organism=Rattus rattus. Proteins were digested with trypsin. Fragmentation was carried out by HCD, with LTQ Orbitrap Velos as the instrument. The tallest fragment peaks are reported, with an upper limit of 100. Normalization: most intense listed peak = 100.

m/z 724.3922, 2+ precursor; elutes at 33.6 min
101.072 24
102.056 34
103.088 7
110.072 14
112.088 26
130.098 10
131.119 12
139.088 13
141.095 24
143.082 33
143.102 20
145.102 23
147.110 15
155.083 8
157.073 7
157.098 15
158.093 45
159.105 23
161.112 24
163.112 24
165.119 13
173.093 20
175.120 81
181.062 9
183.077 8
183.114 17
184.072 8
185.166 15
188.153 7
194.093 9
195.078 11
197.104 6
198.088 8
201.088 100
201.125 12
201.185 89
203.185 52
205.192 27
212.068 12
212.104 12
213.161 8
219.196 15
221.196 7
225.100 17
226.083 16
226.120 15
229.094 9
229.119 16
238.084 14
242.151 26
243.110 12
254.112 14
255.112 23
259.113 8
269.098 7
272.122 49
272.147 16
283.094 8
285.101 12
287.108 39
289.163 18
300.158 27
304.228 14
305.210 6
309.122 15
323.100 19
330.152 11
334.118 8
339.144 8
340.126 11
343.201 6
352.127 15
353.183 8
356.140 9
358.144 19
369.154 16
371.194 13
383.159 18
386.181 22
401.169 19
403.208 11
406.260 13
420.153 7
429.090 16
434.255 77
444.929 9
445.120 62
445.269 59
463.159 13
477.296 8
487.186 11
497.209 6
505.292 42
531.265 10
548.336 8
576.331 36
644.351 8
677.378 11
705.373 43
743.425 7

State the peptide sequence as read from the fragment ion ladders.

The 2+ precursor at m/z 724.3922 corresponds to a neutral mass of 1446.770 Da.

Take water plus a proton (19.018) as the start and read the y series from the C-terminus:
y1 175.120: +156.102 = R
y2 289.163: +114.043 = N
y3 403.208: +114.045 = N
y4 531.265: +128.057 = Q
y5 644.351: +113.086 = L/I
y6 743.425: +99.074 = V
MH+ minus the last y ion: 704.35 = a gap (residues unknown)

b series, N-terminal end first, starting from the mass of a proton (1.007):
b1 434.255: +433.248 = E with the terminal +304.21
b2 505.292: +71.037 = A
b3 576.331: +71.039 = A
b4 705.373: +129.042 = E

Match = [iTRAQ8plex]-EAAEVLQNNR, mass (calc.) = 1446.773 Da. The masses do not tell L from I, so that choice is not read from the ladders.

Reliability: confident
Interpreted peaks: 101.072 -> Imm-Q, 102.056 -> Imm-E, 112.088 -> Imm-R-NH3, 158.093 -> y1-NH3, 175.120 -> y1, 254.112 -> int. AAE-H2O, 272.122 -> int. AAE, 289.163 -> y2, 300.158 -> int. AEV, 305.210 -> cleaved tag, 371.194 -> int. AAEV, 386.181 -> y3-NH3, 403.208 -> y3, 406.260 -> a1, 434.255 -> b1, 477.296 -> a2, 505.292 -> b2, 531.265 -> y4, 548.336 -> a3, 576.331 -> b3, 644.351 -> y5, 677.378 -> a4, 705.373 -> b4, 743.425 -> y6